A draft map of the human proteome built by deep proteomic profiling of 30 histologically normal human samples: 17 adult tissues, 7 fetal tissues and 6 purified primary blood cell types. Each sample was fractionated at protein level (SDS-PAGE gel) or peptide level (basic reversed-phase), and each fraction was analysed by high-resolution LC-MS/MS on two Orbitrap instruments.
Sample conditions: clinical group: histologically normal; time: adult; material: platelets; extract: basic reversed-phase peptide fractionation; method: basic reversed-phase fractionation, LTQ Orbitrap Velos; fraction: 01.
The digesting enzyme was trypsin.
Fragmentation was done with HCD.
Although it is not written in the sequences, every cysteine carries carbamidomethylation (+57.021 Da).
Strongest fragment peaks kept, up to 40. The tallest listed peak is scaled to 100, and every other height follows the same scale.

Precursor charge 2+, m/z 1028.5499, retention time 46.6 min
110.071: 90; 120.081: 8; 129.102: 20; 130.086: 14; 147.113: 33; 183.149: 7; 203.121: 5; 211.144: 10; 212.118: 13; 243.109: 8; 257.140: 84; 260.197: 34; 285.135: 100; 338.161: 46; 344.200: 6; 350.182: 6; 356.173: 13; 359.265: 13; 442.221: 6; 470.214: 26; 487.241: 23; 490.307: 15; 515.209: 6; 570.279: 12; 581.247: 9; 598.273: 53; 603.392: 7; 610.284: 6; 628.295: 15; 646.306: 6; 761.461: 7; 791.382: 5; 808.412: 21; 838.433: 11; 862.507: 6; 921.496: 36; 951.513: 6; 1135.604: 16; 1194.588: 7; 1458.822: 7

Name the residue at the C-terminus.
Lysine, i.e. K.

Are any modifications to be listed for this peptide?
Nope.

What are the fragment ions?
  147.113 y(1) +K
  260.197 y(2) +L
  359.265 y(3) +V
  490.307 y(4) +M
  603.392 y(5) +L
  761.461 y(7) +GT
  862.507 y(8) +T
  1135.604 y(11) +GSE
  1458.822 y(14) +PLI
  285.135 b(2) +HF
  356.173 b(3) +A
  470.214 b(4) +N
  598.273 b(5) +Q
  808.412 b(7) +PL
  921.496 b(8) +I
  1194.588 b(11) +GSE
  129.102 y(1)-H2O
  130.086 y(1)-NH3
  951.513 y(18)-NH3++
  338.161 b(3)-H2O
  581.247 b(5)-NH3
  791.382 b(7)-NH3
  257.140 a(2)
  442.221 a(4)
  570.279 a(5)
  183.149 internal PL-CO
  211.144 internal PL
  243.109 internal NQ
  344.200 internal LMV
  110.071 imm H
  120.081 imm F

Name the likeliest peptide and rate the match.
HFANQPLIGSETGTLMVLK [0.99]

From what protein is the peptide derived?
Dual adapter for phosphotyrosine and 3-phosphotyrosine and 3-phosphoinositide (DAPP1, Q9UN19), residues 108 to 126.

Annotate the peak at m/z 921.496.
m/z 921.496 represents b(8), namely the first 8 residues (HFANQPLI), charge 1+.

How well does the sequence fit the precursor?
By calculation the m/z is 1028.5484, which means an error of +1.4 ppm.

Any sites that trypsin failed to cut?
No.